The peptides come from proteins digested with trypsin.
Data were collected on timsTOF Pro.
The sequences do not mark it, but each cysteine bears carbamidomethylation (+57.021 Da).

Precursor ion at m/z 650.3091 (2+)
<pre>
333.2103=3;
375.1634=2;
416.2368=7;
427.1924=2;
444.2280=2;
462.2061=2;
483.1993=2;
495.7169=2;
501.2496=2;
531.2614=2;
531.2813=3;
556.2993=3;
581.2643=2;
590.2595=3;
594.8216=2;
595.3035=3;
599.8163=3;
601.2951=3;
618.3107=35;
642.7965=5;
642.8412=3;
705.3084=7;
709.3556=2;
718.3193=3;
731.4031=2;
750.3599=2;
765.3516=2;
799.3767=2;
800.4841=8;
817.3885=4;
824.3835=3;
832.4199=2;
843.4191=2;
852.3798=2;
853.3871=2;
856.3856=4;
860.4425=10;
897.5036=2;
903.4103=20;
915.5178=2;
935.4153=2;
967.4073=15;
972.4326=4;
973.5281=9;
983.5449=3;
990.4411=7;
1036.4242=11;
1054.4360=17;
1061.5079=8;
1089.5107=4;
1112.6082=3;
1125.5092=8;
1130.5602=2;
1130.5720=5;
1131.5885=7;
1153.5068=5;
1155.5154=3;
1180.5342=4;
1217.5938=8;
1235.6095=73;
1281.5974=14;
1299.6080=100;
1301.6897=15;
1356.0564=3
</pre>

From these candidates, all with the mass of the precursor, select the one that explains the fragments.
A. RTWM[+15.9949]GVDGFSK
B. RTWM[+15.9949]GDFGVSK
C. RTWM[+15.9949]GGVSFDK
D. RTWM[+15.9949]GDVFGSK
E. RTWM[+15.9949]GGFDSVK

E, RTWM[+15.9949]GGFDSVK. Matched b and y ions stand at 4 for A, 6 for B, 6 for C, 4 for D and 10 for E.

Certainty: secure, 99%
Annotated peaks: 333.21 -> y3, 416.24 -> a3, 444.23 -> b3, 595.30 -> y5, 618.31 -> prec-CH4SO^2, 705.31 -> b6, 709.36 -> y7, 824.38 -> a7, 852.38 -> b7, 853.39 -> b7 13C, 856.39 -> y8, 903.41 -> b8-CH4SO, 967.41 -> b8, 990.44 -> b9-CH4SO, 1036.42 -> b9-H2O, 1054.44 -> b9, 1089.51 -> b10-CH4SO, 1125.51 -> y10-H2O, 1153.51 -> b10, 1299.61 -> prec